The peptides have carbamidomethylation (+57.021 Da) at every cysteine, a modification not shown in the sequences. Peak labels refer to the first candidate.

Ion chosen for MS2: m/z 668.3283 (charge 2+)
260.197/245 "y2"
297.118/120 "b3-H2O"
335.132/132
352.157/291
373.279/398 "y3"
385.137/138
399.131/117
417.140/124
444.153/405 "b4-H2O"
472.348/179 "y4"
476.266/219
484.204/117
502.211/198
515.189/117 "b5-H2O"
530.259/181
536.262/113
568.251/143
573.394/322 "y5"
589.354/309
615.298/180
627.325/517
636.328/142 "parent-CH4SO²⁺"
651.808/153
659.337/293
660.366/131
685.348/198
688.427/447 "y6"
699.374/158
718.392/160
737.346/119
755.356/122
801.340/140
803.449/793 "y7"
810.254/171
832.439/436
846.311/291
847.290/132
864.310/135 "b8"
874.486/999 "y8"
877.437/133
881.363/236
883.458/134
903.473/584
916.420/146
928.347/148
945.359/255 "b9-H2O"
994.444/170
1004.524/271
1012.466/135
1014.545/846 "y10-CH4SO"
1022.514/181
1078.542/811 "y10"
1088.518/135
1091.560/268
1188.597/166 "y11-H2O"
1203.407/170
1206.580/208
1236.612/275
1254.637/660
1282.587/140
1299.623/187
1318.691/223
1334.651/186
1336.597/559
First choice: EQGM[Oxidation]ADDTVIIK
Confidence: 99%
Modified residues: oxidation on M4; Molecular formula: C55H94N14O22S; Theoretical neutral mass: 1334.6388 Da; Bonds covered: 8 of 11
Probably mixed in: MDSTANEIETVK (2+, m/z 669.32): y5 589.354, y6 718.392, y7 832.439, y8 903.473, y9 1004.524, y10 1091.560, y11 1206.580

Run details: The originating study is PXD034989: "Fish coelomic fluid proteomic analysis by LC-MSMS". Digestion of the proteins employed trypsin. Data were collected on timsTOF Pro.